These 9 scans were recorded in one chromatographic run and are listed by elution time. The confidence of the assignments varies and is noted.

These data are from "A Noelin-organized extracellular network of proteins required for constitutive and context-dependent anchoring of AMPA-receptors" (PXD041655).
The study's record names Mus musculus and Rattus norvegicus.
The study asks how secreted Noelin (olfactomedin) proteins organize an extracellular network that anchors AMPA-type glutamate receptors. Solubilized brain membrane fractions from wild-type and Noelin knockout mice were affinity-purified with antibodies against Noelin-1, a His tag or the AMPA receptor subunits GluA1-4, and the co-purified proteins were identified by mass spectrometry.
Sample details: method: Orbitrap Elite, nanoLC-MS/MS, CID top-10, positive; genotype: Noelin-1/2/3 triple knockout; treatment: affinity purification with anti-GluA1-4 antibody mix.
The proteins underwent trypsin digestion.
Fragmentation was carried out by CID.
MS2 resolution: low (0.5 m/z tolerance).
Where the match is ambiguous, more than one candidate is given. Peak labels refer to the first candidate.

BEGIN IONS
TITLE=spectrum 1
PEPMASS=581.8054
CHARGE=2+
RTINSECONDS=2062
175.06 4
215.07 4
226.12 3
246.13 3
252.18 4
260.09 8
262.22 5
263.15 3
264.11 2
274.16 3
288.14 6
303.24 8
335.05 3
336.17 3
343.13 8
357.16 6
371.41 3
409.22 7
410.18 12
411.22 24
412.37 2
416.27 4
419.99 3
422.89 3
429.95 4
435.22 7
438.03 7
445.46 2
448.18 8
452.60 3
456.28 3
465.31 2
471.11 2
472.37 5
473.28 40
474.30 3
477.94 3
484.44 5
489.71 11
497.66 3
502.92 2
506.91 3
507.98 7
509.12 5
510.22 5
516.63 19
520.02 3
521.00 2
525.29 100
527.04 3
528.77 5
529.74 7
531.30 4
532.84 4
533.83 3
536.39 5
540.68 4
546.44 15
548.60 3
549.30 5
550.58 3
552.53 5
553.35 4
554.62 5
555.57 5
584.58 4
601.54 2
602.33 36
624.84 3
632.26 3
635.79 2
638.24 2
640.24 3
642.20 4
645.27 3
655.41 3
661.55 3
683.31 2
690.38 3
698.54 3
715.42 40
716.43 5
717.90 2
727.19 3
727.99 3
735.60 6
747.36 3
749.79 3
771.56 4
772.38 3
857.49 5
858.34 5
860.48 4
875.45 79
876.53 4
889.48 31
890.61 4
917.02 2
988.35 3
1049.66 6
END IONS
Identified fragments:
  525.29 y(8) 2+
  875.45 y(7)
  473.28 y(4)
  715.42 y(6)
  602.33 y(5)
  260.09 a(2)
  448.18 b(3)
  303.24 y(2)
  288.14 b(2)
  716.43 y(6) M+1
  857.49 y(7)-H2O
  876.53 y(7) M+1
  175.06 y(1)
  416.27 y(3)
  860.48 b(7)
  690.38 b(5)
  474.30 y(4) M+1
  747.36 b(6)
  456.28 y(4)-NH3
Candidate: IC(+71.04)C(+57.02)LEGLKR, high
Elemental formula: C48H87N15O14S2
Bonds covered: 8 of 8
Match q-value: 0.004
Residues the ladder does not order: none

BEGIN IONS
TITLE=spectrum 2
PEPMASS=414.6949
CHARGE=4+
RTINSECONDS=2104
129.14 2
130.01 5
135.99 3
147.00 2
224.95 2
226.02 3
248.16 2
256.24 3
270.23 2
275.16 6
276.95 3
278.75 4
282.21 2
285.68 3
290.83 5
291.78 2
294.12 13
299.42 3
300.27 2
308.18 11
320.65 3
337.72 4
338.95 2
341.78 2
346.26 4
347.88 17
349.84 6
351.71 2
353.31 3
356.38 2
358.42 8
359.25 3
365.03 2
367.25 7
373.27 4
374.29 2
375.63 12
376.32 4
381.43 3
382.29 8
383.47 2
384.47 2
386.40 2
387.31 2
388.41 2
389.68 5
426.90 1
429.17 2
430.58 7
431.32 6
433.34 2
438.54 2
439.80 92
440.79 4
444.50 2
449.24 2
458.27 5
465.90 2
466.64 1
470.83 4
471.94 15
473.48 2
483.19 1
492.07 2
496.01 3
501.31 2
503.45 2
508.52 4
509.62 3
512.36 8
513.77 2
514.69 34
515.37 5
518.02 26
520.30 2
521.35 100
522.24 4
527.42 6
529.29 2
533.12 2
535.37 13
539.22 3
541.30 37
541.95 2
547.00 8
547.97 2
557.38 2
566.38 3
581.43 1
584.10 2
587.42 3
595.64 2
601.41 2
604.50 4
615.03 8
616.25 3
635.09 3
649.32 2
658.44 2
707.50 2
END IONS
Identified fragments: no ion series assigned
Candidate: unassigned

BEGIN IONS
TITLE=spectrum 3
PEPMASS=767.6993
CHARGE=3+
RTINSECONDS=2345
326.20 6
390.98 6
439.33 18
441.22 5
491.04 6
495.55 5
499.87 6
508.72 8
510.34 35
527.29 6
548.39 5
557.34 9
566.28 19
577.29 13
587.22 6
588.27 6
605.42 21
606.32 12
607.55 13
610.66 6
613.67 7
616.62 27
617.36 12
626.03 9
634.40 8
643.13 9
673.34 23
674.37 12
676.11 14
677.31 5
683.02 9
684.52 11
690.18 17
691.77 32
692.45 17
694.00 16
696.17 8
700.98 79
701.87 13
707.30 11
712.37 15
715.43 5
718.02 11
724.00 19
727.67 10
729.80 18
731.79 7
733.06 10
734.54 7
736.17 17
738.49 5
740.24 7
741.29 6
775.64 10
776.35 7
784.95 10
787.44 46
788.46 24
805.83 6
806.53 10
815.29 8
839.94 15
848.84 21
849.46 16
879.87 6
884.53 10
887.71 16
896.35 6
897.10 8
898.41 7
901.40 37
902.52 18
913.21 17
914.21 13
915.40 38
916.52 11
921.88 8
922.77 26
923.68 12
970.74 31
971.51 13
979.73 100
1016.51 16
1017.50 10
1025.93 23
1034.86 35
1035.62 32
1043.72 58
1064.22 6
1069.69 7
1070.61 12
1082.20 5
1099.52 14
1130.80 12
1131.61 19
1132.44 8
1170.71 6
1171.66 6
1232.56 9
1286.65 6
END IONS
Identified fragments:
  979.73 y(17) 2+
  700.98 y(12) 2+
  1043.72 y(18) 2+
  787.44 y(6)
  915.40 y(7)
  901.40 b(8)
  510.34 y(4)
  922.77 y(16) 2+
  788.46 y(6) M+1
  673.34 y(5)
  605.42 b(5)
  1131.61 y(9)
  902.52 b(8) M+1
  439.33 y(3)
  1016.51 y(8)
  694.00 b(13) 2+
  674.37 y(5) M+1
  916.52 y(7) M+1
  784.95 y(14) 2+
  884.53 b(8)-NH3
  1017.50 y(8) M+1
  1232.56 y(10)
  634.40 b(12)-H2O 2+
  1132.44 y(9) M+1
  1069.69 b(10)
  1286.65 y(11)-NH3
  326.20 b(3)-H2O
  1170.71 b(11)
  587.22 b(5)-H2O
  1064.22 b(19) 2+
  715.43 b(6)-H2O
  441.22 b(4)-NH3
Candidate: NTQNFKPAPATN(+0.98)TQNYATYR, high
Elemental formula: C100H149N29O34
Bonds covered: 15 of 19
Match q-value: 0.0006
Residues the ladder does not order: N1-T2, P7-A8, P9-A10, T18-Y19

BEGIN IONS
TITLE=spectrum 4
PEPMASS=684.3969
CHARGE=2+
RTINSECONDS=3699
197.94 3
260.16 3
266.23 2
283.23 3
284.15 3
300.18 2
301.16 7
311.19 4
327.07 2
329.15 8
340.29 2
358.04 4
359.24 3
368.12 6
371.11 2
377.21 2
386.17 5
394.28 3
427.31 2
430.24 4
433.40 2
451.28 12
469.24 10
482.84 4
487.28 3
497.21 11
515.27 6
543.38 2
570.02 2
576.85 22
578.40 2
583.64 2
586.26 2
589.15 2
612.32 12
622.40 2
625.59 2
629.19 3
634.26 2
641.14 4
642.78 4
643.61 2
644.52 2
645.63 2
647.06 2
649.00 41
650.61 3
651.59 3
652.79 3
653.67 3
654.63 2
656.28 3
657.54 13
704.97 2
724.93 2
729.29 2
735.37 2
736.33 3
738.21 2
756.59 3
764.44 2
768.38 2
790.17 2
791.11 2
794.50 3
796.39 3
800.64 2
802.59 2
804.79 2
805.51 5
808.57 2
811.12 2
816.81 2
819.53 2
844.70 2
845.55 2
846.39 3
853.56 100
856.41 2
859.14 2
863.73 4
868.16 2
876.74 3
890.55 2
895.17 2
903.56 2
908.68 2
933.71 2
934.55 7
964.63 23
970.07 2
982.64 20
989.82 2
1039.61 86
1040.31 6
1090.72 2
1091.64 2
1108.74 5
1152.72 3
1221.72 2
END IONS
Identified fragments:
  853.56 y(8)
  1039.61 y(10)
  964.63 y(9)-H2O
  576.85 y(11) 2+
  982.64 y(9)
  657.54 y(6)
  612.32 b(7)
  497.21 b(6)-H2O
  329.15 b(4)
  301.16 a(4)
  368.12 b(5)-H2O
  515.27 b(6)
  386.17 b(5)
  1108.74 b(12)
  311.19 b(4)-H2O
  430.24 y(4)
  359.24 y(3)
  756.59 y(7)
  1152.72 y(11)
  260.16 y(2)
  487.28 a(6)
  1221.72 b(13)
  543.38 y(5)
  427.31 y(8) 2+
Candidate: GSALGT(+27.99)PVNLAVLK, high
Elemental formula: C61H106N16O19
Bonds covered: 11 of 13
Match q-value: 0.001
Residues the ladder does not order: G1-A3

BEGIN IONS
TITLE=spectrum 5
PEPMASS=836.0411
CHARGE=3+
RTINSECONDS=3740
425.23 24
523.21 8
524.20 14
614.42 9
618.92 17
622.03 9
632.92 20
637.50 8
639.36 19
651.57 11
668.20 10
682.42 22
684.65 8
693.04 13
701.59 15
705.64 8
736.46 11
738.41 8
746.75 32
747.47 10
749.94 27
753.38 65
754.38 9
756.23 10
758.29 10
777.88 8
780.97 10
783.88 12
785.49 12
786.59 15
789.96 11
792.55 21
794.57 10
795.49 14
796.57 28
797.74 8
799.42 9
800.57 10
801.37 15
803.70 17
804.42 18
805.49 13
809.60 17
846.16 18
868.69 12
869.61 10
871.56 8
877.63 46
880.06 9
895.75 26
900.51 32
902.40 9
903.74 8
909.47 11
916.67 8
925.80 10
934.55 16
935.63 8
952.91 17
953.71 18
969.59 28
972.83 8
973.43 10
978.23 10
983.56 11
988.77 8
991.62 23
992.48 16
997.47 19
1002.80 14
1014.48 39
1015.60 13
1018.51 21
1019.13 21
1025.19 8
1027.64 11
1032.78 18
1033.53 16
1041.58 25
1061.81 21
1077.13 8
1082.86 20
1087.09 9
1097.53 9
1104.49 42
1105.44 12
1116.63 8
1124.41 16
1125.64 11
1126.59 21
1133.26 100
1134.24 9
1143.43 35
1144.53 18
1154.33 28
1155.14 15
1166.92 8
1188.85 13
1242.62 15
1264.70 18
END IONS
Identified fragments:
  753.38 y(6)
  877.63 b(16) 2+
  1104.49 b(11)
  1014.48 y(8)
  1143.43 y(9)
  746.75 b(14) 2+
  900.51 y(7)
  1041.58 b(19) 2+
  425.23 y(3)
  682.42 b(13) 2+
  632.92 b(12) 2+
  997.47 y(8)-NH3
  639.36 y(5)
  1144.53 y(9) M+1
  934.55 b(17) 2+
  1242.62 y(10)
  1015.60 y(8) M+1
  1105.44 b(11) M+1
  973.43 b(10)-H2O
  758.29 y(12) 2+
  754.38 y(6) M+1
  902.40 b(9)-H2O
  637.50 y(16) 3+
  1077.13 y(18) 2+
Candidate: AGQ(-17.03)NGWHVSAIC(+57.02)VENFNDVSYR, low; alternatively AGQN(-17.03)GWHVSAIC(+57.02)VENFNDVSYR, very low

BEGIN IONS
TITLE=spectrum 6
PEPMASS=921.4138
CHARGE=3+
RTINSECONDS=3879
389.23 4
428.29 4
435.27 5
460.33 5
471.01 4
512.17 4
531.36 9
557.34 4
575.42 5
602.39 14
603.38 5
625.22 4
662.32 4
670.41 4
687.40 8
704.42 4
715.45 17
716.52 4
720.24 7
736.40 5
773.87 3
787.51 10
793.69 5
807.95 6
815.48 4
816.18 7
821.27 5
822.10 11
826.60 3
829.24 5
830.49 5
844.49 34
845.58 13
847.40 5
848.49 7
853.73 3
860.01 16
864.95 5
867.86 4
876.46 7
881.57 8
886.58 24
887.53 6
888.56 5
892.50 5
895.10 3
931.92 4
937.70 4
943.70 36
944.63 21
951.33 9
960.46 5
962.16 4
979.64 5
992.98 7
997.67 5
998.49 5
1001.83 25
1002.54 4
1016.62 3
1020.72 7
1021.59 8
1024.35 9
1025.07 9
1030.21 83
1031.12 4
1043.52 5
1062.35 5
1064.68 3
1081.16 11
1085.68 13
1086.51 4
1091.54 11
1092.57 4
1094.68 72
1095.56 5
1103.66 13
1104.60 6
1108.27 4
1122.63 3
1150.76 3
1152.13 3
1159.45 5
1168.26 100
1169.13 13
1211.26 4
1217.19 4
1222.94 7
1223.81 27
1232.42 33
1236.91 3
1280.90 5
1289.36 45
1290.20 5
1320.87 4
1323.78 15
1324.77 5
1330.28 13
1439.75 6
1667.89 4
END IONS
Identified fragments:
  1168.26 y(20) 2+
  1030.21 y(18) 2+
  1094.68 y(19) 2+
  1289.36 y(22) 2+
  943.70 y(9)
  844.49 y(8)
  1232.42 y(21) 2+
  1001.83 y(17) 2+
  886.58 y(15) 2+
  944.63 y(9) M+1
  715.45 y(7)
  860.01 y(22) 3+
  1323.78 y(12)
  602.39 y(6)
  1085.68 y(19)-H2O 2+ or y(10)-H2O
  1103.66 y(10)
  845.58 y(8) M+1
  1081.16 b(18) 2+
  822.10 y(21) 3+ or b(14)-NH3 2+
  951.33 b(16)-H2O 2+ or b(16)-NH3 2+
  1024.35 b(17) 2+
  531.36 y(5)
  687.40 b(6)-NH3 or y(18) 3+
  876.46 b(8)
  1104.60 y(10) M+1
  1439.75 b(12)
  460.33 y(4)
  830.49 b(14) 2+
  603.38 y(6) M+1
  575.42 b(5)
  704.42 b(6)
  716.52 y(7) M+1
  428.29 b(4)
  557.34 b(5)-H2O
  1152.13 b(20) 2+
  826.60 y(8)-H2O
Candidate: NANQFEGN(+0.98)DRYEGYC(+57.02)VELAAEIAK, high
Elemental formula: C118H176N32O43S
Bonds covered: 16 of 23
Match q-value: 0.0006
Residues the ladder does not order: N1-A2, R10-E12, G13-Y14, E21-K24

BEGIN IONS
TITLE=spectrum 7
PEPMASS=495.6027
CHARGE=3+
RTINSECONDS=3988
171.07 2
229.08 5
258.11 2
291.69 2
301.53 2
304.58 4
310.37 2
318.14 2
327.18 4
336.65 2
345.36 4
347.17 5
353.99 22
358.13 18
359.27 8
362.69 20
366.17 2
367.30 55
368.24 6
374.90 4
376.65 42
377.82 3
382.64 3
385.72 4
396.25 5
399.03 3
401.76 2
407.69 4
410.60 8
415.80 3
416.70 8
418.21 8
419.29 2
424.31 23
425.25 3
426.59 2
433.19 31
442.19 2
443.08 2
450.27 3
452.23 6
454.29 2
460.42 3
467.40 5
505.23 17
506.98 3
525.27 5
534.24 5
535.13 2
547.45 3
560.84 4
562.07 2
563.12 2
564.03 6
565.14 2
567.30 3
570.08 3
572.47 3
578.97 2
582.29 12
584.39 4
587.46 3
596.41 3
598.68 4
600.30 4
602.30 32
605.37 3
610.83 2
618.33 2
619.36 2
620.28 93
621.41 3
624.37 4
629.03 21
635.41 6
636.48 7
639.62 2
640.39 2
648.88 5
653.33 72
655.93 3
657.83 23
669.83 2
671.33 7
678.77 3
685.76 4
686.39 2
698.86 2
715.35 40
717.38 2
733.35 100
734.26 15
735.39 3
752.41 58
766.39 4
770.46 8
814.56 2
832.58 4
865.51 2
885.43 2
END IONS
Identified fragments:
  733.35 y(7)
  620.28 y(6)
  653.33 b(7)
  752.41 b(8)
  367.30 y(7) 2+
  376.65 b(8) 2+
  602.30 y(6)-H2O
  433.19 b(9) 2+
  657.83 y(13) 2+
  424.31 b(9)-H2O 2+
  358.13 y(7)-H2O 2+
  505.23 y(5)
  734.26 y(7) M+1
  582.29 b(6)
  416.70 y(8) 2+
  418.21 y(4)
  452.23 y(9) 2+
  347.17 y(3)
  621.41 y(6) M+1
  171.07 b(2)
  454.29 b(5)
  419.29 y(4) M+1
  865.51 b(9)
Candidate: GLST(-18.01)LQAVLDSAAEK, low; alternatively GLS(-18.01)TLQAVLDSAAEK, very low

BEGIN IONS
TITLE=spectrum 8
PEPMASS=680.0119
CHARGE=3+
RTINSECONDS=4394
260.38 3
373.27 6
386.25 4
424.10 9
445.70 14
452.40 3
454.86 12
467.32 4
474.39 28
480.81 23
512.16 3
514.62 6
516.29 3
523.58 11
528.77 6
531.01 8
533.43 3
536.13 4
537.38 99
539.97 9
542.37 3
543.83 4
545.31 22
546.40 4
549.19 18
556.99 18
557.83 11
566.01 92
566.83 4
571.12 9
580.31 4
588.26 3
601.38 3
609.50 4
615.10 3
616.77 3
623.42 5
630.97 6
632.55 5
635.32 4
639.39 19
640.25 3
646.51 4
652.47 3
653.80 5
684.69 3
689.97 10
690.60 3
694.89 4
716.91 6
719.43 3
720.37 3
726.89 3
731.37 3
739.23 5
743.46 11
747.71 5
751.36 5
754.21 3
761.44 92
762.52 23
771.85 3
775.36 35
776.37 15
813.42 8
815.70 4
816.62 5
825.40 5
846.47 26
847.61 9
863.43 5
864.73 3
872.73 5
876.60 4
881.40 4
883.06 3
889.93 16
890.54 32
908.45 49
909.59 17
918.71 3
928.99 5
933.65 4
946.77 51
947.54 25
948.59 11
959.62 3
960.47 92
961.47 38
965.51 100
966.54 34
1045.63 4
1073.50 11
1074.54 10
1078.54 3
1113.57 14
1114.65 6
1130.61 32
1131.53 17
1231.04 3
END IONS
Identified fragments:
  965.51 y(9)
  537.38 b(9) 2+
  960.47 b(8)
  566.01 b(10) 2+
  761.44 y(7)
  946.77 b(17) 2+
  908.45 y(8)
  961.47 b(8) M+1
  775.36 b(6)
  966.54 y(9) M+1
  1130.61 b(10)
  474.39 y(9)-H2O 2+
  846.47 b(7)
  480.81 b(8) 2+
  762.52 y(7) M+1
  545.31 y(5)
  639.39 b(11) 2+
  556.99 b(10)-H2O 2+
  549.19 b(4)
  909.59 y(8) M+1
  1131.53 b(10) M+1
  889.93 b(16) 2+
  776.37 b(6) M+1
  1113.57 b(10)-NH3
  454.86 y(8) 2+
  1073.50 b(9)
  743.46 y(7)-H2O
  689.97 b(12) 2+
  847.61 b(7) M+1
  539.97 y(10) 2+
  1114.65 b(10)-NH3 M+1
  373.27 y(3)
  386.25 b(3)
  546.40 y(5) M+1
  1078.54 y(10)
Candidate: (+27.99)-GYHYIIANLGFTDGDLLK, moderate

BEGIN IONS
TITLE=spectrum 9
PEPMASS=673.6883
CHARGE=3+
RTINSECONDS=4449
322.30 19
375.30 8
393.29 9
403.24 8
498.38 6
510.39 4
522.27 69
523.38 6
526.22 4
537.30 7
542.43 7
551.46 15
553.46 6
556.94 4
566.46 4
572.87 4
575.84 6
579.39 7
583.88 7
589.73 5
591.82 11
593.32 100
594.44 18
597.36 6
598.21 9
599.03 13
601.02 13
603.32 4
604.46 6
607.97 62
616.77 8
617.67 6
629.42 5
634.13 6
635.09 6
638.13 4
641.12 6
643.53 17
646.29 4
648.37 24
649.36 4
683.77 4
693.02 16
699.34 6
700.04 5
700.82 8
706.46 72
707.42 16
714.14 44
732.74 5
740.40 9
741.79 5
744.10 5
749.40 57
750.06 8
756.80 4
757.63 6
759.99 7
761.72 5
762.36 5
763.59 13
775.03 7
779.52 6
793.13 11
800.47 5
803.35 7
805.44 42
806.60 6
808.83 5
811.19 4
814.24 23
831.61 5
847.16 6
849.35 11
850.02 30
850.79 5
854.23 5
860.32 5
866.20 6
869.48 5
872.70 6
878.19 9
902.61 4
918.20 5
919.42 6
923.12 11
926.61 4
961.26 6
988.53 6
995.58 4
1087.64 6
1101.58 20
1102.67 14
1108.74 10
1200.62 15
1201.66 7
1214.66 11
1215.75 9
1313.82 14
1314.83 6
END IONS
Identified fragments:
  593.32 y(5)
  706.46 y(6)
  522.27 y(4)
  607.97 b(11) 2+
  749.40 b(14) 2+
  714.14 b(13) 2+
  805.44 y(7)
  648.37 b(12)-H2O 2+ or b(6)-NH3
  814.24 b(15) 2+
  1101.58 b(10)
  322.30 y(2)
  594.44 y(5) M+1
  707.42 y(6) M+1
  551.46 b(10) 2+
  1313.82 b(12)
  599.03 b(11)-H2O 2+
  849.35 b(16) 2+
  1214.66 b(11)
  923.12 b(17) 2+
  1215.75 b(11) M+1
  740.40 b(14)-H2O 2+
  393.29 y(3)
  878.19 y(16) 2+
  988.53 b(9)
  523.38 y(4) M+1
  1314.83 b(12) M+1
  806.60 y(7) M+1
Candidate: YTS(+27.99)ALTHDAILVIAEAFR, low; alternatively YTSALT(+27.99)HDAILVIAEAFR, very low; alternatively (+27.99)-YTSALTHDAILVIAEAFR, very low; alternatively YT(+27.99)SALTHDAILVIAEAFR, very low